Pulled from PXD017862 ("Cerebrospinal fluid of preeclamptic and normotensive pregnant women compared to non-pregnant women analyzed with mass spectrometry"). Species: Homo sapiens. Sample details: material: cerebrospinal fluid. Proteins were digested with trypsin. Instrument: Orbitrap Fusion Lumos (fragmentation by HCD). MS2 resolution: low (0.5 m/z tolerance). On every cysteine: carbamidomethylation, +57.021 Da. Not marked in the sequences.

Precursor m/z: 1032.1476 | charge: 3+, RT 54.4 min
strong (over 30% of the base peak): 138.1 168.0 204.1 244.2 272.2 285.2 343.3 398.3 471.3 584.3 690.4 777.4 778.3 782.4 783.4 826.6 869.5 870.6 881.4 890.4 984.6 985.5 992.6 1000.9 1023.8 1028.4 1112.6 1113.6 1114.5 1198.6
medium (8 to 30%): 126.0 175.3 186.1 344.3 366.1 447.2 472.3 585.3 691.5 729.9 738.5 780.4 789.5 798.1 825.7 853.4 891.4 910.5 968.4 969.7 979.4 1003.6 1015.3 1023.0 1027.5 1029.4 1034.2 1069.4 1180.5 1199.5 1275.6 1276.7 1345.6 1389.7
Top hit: FHLGEPEASTQ(+0.98)FMTQNYQDSPTLQAPR (confidence 95%)
PTMs: deamidation on Q11
Chemical formula: C135H200N36O46S
Monoisotopic mass: 3093.4138 Da
Bond coverage: 18 of 26
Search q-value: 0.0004
From protein: Phosphatidylethanolamine-binding protein 4 (PEBP4, Q96S96)
Residues: 184-210
Protein's organism: Homo sapiens
Residues whose order the peaks leave open: F1-H2, G4-A8, M13-T14, P21-L23
Annotated peaks: y_1 (175.3), y_2 (272.2), b_2 (285.2), y_3 (343.3), b_3 (398.3), y_4 (471.3), b_5 or y_5 (584.3), b_13-H2O++ (729.9), b_14-H2O++ (780.4), y_7 (782.4), y_7 isotope (783.4), b_14++ (789.5), b_15++ (853.4), y_8 (869.5), y_8 isotope (870.6), b_8 (881.4), b_16++ (910.5), b_9 (968.4), y_9 (984.6), y_9 isotope (985.5), b_10 (1069.4), y_10 (1112.6), b_19++ (1113.6), b_11-H2O (1180.5), b_11 (1198.6), b_11 isotope (1199.5), y_11 (1275.6), y_11 isotope (1276.7), b_12 (1345.6), y_12 (1389.7)